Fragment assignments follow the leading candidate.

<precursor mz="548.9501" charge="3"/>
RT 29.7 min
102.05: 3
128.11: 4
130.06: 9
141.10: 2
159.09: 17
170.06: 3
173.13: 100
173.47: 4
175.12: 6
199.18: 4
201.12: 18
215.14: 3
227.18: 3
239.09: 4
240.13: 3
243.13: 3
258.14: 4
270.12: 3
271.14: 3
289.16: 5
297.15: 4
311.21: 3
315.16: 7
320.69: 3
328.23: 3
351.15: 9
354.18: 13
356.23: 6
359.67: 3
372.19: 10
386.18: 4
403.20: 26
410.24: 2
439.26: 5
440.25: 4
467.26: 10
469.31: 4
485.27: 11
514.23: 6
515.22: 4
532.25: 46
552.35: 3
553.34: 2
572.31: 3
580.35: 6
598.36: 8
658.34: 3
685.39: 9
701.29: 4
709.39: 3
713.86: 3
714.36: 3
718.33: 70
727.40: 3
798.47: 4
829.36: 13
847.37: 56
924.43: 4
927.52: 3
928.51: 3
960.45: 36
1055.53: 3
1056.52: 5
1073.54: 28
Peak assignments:
- 175.12: y1 +R
- 289.16: y2 +N
- 403.20: y3 +N
- 532.25: y4 +E
- 718.33: y5 +W
- 359.67: y5^2
- 847.37: y6 +E
- 960.45: y7 +L
- 1073.54: y8 +L
- 658.34: y9^2 +K(gg)
- 201.12: b2 +SI
- 572.31: b4 +EK(gg)
- 685.39: b5 +L
- 798.47: b6 +L
- 927.52: b7 +E
- 386.18: y3-NH3
- 514.23: y4-H2O
- 515.22: y4-NH3
- 701.29: y5-NH3
- 351.15: y5-NH3^2
- 829.36: y6-H2O
- 1055.53: y8-H2O
- 713.86: y10-H2O^2
- 714.36: y10-NH3^2
- 173.13: a2
- 199.18: int(LL-CO)
- 227.18: int(LL)
- 328.23: int(K(gg)L-CO)
- 354.18: int(EK(gg)-H2O)
- 356.23: int(K(gg)L)
- 372.19: int(EK(gg))
- 467.26: int(IEK(gg)-H2O)
- 469.31: int(K(gg)LL)
- 485.27: int(IEK(gg))
- 598.36: int(IEK(gg)L)
- 102.05: imm(E)
- 159.09: imm(W)
Candidate: SIEK(gg)LLEWENNR
Reliability: firm, 99%
Close rivals: nothing close
Elemental formula: C71H113N21O24; Calculated mass: 1643.8267 Da; Explained intensity: 84%; Backbone bonds with an ion: 10 of 11; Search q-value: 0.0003; From protein: Cysteine-rich hydrophobic domain-containing protein 2 (Chic2, Q9D9G3); Residues: 114-125; Species: Mus musculus; Stretches of unproven order: S1-I2

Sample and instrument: The sample was sourced from Mus musculus. Sample conditions: material: liver tissue; health: hepatocellular carcinoma. enzyme=trypsin. The mass spectrometer used was Orbitrap Fusion, with HCD as the fragmentation method.